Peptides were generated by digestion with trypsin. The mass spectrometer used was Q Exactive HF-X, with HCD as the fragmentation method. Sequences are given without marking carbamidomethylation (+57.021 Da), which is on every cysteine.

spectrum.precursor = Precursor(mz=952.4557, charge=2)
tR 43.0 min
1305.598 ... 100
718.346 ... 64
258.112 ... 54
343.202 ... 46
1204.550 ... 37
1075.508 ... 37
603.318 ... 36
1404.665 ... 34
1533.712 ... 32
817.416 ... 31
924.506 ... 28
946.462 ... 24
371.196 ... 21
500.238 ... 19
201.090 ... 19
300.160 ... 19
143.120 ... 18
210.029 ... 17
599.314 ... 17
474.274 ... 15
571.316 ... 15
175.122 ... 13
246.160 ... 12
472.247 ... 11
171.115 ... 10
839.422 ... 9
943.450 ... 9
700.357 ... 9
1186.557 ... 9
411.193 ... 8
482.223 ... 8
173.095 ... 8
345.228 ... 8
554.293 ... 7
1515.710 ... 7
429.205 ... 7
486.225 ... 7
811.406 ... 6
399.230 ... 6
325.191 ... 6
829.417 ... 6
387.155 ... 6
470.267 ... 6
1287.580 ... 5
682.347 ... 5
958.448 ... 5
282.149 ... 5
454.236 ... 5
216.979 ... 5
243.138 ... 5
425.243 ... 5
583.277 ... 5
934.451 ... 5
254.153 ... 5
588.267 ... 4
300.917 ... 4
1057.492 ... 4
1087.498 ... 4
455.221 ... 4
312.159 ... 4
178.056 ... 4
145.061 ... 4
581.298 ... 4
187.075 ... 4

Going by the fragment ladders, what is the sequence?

Precursor: m/z 952.4557; charge: 2+; neutral mass: 1902.897 Da.

Series: y; read from: C-terminus; start: water plus a proton (19.018):
y1 175.122: +156.104 = R
y2 246.160: +71.038 = A
y3 345.228: +99.068 = V
y4 474.274: +129.046 = E
y5 603.318: +129.044 = E
y6 718.346: +115.028 = perhaps D
y7 817.416: +99.070 = V
y8 946.462: +129.046 = E
y9 1075.508: +129.046 = E
y10 1204.550: +129.042 = E
y11 1305.598: +101.048 = T
y12 1404.665: +99.067 = V
y13 1533.712: +129.047 = E
Gap between the last y ion and the whole peptide (MH+): 370.19 = a gap that this step does not resolve

b-ion series, N-terminus onward, starting at 1.007 (a proton):
b2 201.090: +200.083 = tentatively A + E, order unknown
b3 258.112: +57.022 = G
b4 371.196: +113.084 = L/I
b5 500.238: +129.042 = E
b6 599.314: +99.076 = V
b7 700.357: +101.043 = T
b9 958.448: +258.091 = perhaps E + E
b10 1087.498: +129.050 = E
b11 1186.557: +99.059 = V

What the steps support is <gap 200.083>GLEVTEEEV<gap 115.028>EEVAR; they leave the rest open. Leu and Ile weigh the same, so both are written L.

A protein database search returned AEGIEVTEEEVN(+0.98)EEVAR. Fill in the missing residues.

200.083 Da is AE, whose residues add up to 200.080.
115.028 Da is N(+0.98), whose residues add up to 115.027.
Total: 1902.869 Da calculated, 1902.897 Da from the precursor.

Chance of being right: 0.99
Marked peaks:
mz,ion
143.120,internal-GI-CO
171.115,internal-GI
173.095,a2
175.122,y1
187.075,internal-EG
201.090,b2
243.138,internal-IE
246.160,y2
258.112,b3
282.149,internal-EGI-H2O
300.160,internal-EGI
343.202,a4
345.228,y3
371.196,b4
399.230,internal-GIEV
429.205,internal-EGIE
472.247,a5
474.274,y4
500.238,b5
571.316,a6
581.298,b6-H2O
599.314,b6
603.318,y5
682.347,b7-H2O
700.357,b7
718.346,y6
817.416,y7
943.450,precursor-H2O 2+
946.462,y8
958.448,b9
1057.492,y9-H2O
1075.508,y9
1087.498,b10
1186.557,b11
1204.550,y10
1287.580,y11-H2O
1305.598,y11
1404.665,y12
1515.710,y13-H2O
1533.712,y13